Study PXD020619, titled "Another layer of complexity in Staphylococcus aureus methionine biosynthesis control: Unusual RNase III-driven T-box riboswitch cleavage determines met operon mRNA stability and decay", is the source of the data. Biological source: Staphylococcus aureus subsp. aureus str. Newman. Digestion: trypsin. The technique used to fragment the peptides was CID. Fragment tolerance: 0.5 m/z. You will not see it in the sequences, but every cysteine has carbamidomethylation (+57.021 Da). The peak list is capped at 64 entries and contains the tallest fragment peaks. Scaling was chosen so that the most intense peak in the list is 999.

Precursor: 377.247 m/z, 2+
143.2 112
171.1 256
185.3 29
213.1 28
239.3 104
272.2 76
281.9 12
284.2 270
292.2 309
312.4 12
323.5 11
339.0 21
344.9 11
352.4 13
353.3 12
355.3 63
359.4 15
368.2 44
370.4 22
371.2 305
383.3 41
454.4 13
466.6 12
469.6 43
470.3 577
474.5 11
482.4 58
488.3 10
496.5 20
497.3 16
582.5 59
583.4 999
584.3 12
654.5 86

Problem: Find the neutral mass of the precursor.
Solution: Take the m/z, subtract 1.00728, multiply what remains by 2, and you get 752.479 Da.

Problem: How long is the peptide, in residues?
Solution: 7 residues.

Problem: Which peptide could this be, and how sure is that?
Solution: VAIVVSR[Label:13C(6)15N(4)] (confidence 0.99)

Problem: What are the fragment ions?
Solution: [(583.4, "y5"), (470.3, "y4"), (292.2, "y5²⁺"), (371.2, "y3"), (284.2, "b3"), (171.1, "b2"), (143.2, "a2"), (654.5, "y6"), (272.2, "y2"), (355.3, "a4"), (482.4, "b5"), (383.3, "b4"), (185.3, "y1"), (584.3, "y5 M+1")]

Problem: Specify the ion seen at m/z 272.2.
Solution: The annotation at m/z 272.2 is y2, which stands for the last 2 residues (SR), charge 1+.

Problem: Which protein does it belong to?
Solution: 6,7-dimethyl-8-ribityllumazine synthase (ribH, A6QHU9), residues 14 to 20.